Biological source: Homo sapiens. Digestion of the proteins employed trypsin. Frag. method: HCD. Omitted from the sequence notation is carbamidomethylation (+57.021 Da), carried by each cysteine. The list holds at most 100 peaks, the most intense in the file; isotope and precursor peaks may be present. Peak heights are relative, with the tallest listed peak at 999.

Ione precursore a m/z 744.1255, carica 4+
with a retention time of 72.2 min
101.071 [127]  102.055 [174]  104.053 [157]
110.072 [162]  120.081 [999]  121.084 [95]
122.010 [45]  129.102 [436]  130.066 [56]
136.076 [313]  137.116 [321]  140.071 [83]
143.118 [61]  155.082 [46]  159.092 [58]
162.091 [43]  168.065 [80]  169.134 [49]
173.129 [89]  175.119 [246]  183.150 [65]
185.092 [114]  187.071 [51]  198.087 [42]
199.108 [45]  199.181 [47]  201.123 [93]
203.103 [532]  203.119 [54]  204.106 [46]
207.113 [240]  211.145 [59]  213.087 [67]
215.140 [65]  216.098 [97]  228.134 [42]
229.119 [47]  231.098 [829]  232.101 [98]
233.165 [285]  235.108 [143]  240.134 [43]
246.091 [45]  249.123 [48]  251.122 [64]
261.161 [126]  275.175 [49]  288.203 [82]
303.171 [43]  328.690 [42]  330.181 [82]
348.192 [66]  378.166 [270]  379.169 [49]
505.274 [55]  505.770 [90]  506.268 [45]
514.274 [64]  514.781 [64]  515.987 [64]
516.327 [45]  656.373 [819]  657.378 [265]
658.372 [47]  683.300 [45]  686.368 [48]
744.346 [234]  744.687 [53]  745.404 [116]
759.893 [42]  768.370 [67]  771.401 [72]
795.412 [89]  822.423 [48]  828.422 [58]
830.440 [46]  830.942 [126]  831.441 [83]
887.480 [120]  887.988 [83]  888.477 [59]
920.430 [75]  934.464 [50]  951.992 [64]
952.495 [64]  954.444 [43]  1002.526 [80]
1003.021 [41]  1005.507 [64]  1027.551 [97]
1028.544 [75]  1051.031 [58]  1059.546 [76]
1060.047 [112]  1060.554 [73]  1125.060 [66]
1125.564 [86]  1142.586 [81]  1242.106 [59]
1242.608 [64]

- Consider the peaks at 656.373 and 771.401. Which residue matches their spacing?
  Taking the difference yields 115.028, in agreement with aspartate (D), residue mass 115.027.

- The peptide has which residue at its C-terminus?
  R = arginine.

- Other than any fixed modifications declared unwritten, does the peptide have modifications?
  Yes, as follows: deamidation on N17.

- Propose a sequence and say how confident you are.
  TEFLSFMNTELAAFTKN[+0.9840]QKDPGVLDR
Reliability: 95%
Alternative assignments: n/a

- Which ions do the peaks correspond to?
  y1 +R at 175.12, y6 at 656.37, y6(2+) at 328.69, y7 +D at 771.40, y9 +QK at 1027.55, y9(2+) at 514.27, y10 +N[+0.9840] at 1142.59, y12(2+) +TK at 686.37, y13(2+) +F at 759.89, y14(2+) +A at 795.41, y15(2+) +A at 830.94, y16(2+) +L at 887.48, y17(2+) +E at 951.99, y18(2+) +T at 1002.53, y19(2+) +N at 1059.55, y20(2+) +M at 1125.06, y22(2+) +SF at 1242.11, y22(3+) at 828.42, b2 +TE at 231.10, b3 +F at 378.17, y9-H2O(2+) at 505.27, y9-NH3(2+) at 505.77, y15-NH3(2+) at 822.42, y19-NH3(2+) at 1051.03, b2-H2O at 213.09, a2 at 203.10, internal-PG at 155.08, internal-LS-CO at 173.13, internal-NT-H2O at 198.09, internal-LS at 201.12, internal-SF-CO at 207.11, internal-NT at 216.10, internal-LD at 229.12, internal-FL-CO at 233.17, internal-SF at 235.11, internal-MN at 246.09, internal-FT at 249.12, internal-FL at 261.16, internal-FLS-H2O at 330.18, internal-FLS at 348.19, Imm-Q at 101.07, Imm-E at 102.06, Imm-M at 104.05, Imm-F at 120.08, Imm-F isotope at 121.08, a2 isotope at 204.11, b2 isotope at 232.10, b3 isotope at 379.17, y9-NH3(2+) isotope at 506.27, y9(2+) isotope at 514.78, y6 isotope at 657.38, y15(2+) isotope at 831.44, y16(2+) isotope at 887.99, y17(2+) isotope at 952.50, y18(2+) isotope at 1003.02, y19(2+) isotope at 1060.05, y19(2+) 2nd isotope at 1060.55, y20(2+) isotope at 1125.56, y22(2+) isotope at 1242.61